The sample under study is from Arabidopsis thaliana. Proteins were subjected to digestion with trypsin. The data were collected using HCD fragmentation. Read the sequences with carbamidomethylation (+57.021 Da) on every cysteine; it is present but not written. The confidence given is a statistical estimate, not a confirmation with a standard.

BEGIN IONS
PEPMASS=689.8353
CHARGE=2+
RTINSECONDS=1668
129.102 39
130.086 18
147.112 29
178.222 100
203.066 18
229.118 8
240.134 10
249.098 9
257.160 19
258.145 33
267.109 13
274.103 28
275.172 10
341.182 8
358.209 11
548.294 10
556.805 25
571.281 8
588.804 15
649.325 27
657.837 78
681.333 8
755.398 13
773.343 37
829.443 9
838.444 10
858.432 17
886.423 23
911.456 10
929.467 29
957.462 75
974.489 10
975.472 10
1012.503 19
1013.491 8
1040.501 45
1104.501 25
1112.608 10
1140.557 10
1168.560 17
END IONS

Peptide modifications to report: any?
Yes (oxidation on M10).

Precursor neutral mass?
Subtract 1.00728 from the m/z and multiply the result by 2: 1377.656 Da.

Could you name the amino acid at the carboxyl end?
Lysine, K.

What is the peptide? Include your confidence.
SDAIDRDLAM[Oxidation]QK
Posterior probability: 0.99

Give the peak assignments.
129.102  y1-H2O
130.086  y1-NH3
147.112  y1
203.066  b2
257.160  y2-H2O
258.145  y2-NH3
274.103  b3
275.172  y2
358.209  y3-CH4SO
556.805  y10-CH4SO²⁺
588.804  y10²⁺
657.837  precursor-CH4SO²⁺
773.343  b7
858.432  a8
886.423  b8
929.467  a9
957.462  b9
1040.501  b10-CH4SO
1104.501  b10
1112.608  y10-CH4SO
1168.560  b11-CH4SO

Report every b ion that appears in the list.
b2, b3, b7, b8, b9 and b10.

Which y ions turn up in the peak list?
y1, y2 and y10.